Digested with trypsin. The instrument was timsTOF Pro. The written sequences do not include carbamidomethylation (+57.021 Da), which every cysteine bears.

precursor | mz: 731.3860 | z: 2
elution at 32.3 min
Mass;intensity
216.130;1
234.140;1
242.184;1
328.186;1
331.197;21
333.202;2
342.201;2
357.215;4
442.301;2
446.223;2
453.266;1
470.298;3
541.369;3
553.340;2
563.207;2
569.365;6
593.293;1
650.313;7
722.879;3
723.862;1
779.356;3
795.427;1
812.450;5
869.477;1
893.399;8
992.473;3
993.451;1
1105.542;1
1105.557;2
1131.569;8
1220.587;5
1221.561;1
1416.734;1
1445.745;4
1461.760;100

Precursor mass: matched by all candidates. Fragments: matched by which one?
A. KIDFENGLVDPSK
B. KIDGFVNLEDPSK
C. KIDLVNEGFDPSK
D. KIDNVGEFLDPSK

C, i.e. KIDLVNEGFDPSK. Matched ions (b and y): 7 for A, 7 for B, 16 for C and 7 for D.

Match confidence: 99%
Identified fragments:
| m/z | ion |
|---|---|
| 216.13 | y2-H2O |
| 242.18 | b2 |
| 328.19 | internal-DLV |
| 331.20 | y3 |
| 333.20 | b6-H2O++ |
| 342.20 | internal-IDL |
| 357.22 | b3 |
| 442.30 | a4 |
| 446.22 | y4 |
| 453.27 | b4-NH3 |
| 470.30 | b4 |
| 541.37 | a5 |
| 569.37 | b5 |
| 593.29 | y5 |
| 650.31 | y6 |
| 722.88 | p-NH3++ |
| 779.36 | y7 |
| 795.43 | b7-NH3 |
| 812.45 | b7 |
| 869.48 | b8 |
| 893.40 | y8 |
| 992.47 | y9 |
| 1105.56 | y10 |
| 1131.57 | b10 |
| 1220.59 | y11 |
| 1461.76 | p |